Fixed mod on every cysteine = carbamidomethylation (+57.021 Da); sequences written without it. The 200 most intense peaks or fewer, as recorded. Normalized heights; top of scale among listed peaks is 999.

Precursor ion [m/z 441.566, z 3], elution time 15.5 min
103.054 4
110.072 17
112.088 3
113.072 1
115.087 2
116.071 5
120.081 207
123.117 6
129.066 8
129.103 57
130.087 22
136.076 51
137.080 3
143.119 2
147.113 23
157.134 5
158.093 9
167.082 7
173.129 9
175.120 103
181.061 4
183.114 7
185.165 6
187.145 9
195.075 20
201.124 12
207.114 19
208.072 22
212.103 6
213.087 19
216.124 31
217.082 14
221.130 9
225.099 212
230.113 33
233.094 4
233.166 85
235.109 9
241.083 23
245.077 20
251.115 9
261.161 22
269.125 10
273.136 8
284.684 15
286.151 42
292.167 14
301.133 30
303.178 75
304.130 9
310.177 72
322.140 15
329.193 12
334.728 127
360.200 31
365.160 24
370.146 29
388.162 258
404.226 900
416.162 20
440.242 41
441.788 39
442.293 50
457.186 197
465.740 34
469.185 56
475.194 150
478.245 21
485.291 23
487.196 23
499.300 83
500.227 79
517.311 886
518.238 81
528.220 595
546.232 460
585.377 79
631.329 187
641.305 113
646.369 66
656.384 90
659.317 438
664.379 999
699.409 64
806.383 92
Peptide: SHYSAIFITQR
Chance of being right: 99%
PTMs: none | Monoisotopic mass: 1321.6779 Da | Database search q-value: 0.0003 | Stretches of unproven order: S1-H2
Peak assignments:
ion	m/z
y1	175.120
y2	303.178
y3	404.226
y4	517.311
y5	664.379
b2	225.099
b3	388.162
b4	475.194
b5	546.232
b6	659.317
b7	806.383
y1-NH3	158.093
y2-NH3	286.151
y4-H2O	499.300
y5-H2O	646.369
b4-H2O	457.186
b5-H2O	528.220
b6-H2O	641.305
a5	518.238
internal TQ-H2O	212.103
internal TQ	230.113
internal IF-CO	233.166
internal IF	261.161
internal YSA-H2O	304.130
internal YSA	322.140
H immonium	110.072
R-NH3 immonium	112.088
F immonium	120.081
Y immonium	136.076
Y immonium 13C	137.080

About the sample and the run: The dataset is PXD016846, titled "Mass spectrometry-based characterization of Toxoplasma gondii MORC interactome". Organisms in this study: Toxoplasma gondii RH and Toxoplasma gondii PRU. Protease: trypsin.